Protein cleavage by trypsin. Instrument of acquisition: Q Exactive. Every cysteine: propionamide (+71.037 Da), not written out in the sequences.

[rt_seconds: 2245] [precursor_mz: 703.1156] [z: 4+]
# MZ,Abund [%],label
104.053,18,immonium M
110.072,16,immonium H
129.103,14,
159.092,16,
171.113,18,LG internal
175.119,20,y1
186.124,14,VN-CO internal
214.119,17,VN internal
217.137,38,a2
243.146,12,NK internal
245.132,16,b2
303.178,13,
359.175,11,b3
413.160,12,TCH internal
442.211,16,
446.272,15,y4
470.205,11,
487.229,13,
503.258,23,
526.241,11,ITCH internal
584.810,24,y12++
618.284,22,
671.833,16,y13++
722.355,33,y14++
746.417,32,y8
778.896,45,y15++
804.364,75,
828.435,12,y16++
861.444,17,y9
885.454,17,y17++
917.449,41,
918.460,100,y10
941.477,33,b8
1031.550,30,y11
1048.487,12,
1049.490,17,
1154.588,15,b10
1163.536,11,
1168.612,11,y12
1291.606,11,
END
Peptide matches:
1. MLNKPVEEVNVITCHLGN(deam)GGSVTAVR [0.99]
Formula: C119H201N35O39S2 | Precursor error: +2.5 ppm | Backbone bonds with an ion: 15 of 25 | Neutral mass: 2808.433 Da